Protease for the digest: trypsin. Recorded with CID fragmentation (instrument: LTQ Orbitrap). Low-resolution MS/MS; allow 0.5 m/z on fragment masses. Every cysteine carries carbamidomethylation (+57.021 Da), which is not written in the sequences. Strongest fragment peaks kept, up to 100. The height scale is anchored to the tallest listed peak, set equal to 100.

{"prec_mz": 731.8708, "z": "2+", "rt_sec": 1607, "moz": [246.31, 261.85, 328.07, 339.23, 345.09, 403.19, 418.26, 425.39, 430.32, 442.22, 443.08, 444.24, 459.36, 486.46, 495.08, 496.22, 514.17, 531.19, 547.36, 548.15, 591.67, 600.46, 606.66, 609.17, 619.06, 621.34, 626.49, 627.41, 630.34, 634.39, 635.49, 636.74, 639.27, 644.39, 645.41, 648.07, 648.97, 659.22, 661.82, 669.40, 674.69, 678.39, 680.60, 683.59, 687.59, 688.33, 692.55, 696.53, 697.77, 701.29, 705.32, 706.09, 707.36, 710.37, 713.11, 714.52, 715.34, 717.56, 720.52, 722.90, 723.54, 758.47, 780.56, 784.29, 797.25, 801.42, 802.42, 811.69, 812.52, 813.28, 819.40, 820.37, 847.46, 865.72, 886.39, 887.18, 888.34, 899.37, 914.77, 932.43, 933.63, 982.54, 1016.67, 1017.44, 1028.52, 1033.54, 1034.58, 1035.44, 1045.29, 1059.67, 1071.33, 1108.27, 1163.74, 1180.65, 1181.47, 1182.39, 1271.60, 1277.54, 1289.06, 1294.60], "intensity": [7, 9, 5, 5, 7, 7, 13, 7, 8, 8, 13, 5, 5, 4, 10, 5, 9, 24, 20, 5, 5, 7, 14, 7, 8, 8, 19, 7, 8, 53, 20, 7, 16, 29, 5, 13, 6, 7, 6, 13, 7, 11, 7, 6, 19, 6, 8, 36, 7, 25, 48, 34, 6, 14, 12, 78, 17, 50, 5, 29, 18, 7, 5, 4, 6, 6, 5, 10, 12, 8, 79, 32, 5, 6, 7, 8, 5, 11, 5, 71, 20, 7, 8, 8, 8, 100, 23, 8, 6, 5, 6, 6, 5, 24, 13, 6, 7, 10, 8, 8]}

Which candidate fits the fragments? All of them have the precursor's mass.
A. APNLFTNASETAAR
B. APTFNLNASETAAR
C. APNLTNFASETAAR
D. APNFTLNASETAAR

It is D, APNFTLNASETAAR. Matched ions (b and y): 14 for A, 15 for B, 12 for C and 18 for D.

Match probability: 0.99
Fragment assignments: 246.31 -> y2 +AR | 418.26 -> y4 +TA | 547.36 -> y5 +E | 634.39 -> y6 +S | 705.32 -> y7 +A | 819.40 -> y8 +N | 932.43 -> y9 +L | 1033.54 -> y10 +T | 1180.65 -> y11 +F | 1294.60 -> y12 +N | 648.07 -> y12++ | 696.53 -> y13++ +P | 430.32 -> b4 | 531.19 -> b5 +T | 644.39 -> b6 +L | 758.47 -> b7 +N | 688.33 -> y7-NH3 | 514.17 -> b5-NH3 | 899.37 -> b9-NH3 | 1028.52 -> b10-NH3 | 1271.60 -> b13-NH3 | 722.90 -> precursor-H2O++ | 635.49 -> y6 isotope | 645.41 -> b6 isotope | 820.37 -> y8 isotope | 1034.58 -> y10 isotope | 1181.47 -> y11 isotope